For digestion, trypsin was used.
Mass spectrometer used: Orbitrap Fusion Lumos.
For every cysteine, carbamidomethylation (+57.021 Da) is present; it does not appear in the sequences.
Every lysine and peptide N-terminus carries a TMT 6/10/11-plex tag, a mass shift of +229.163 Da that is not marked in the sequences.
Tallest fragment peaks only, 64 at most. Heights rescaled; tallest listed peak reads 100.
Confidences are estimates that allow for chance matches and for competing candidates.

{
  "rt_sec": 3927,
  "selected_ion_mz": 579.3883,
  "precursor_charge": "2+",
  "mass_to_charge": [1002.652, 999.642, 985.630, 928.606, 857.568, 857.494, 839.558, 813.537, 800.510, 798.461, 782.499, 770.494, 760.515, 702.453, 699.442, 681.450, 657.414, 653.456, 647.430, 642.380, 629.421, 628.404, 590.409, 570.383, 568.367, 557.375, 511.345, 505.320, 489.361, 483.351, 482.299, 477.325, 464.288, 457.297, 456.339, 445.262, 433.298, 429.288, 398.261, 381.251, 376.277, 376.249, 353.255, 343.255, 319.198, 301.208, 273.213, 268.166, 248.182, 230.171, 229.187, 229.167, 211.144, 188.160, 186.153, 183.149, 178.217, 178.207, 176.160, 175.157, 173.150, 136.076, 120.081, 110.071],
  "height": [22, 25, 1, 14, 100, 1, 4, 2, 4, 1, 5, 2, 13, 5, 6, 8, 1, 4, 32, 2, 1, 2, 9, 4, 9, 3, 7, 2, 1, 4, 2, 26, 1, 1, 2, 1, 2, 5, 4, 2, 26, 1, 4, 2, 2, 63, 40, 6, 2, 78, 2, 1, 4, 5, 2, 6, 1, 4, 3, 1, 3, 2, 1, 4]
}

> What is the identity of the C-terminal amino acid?
That is lysine (K).

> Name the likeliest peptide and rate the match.
APLGLTK (confident)

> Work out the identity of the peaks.
int. PL-28 at 183.149, int. PL at 211.144, tag ion at 230.171, int. PLG at 268.166, a1 at 273.213, b1 at 301.208, y1 at 376.277, int. PLGL at 381.251, b2 at 398.261, y6^2 at 429.288, y2 at 477.325, int. PLGLT at 482.299, a3 at 483.351, b3 at 511.345, b4 at 568.367, p-18^2 at 570.383, y3 at 590.409, y4-18 at 629.421, y4 at 647.430, a5 at 653.456, b5 at 681.450, y5 at 760.515, b6 at 782.499, y6-18 at 839.558, y6 at 857.568

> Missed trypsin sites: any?
No site was missed.

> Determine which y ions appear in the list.
y1, y2, y3, y4, y5 and y6.

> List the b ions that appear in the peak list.
b1, b2, b3, b4, b5 and b6.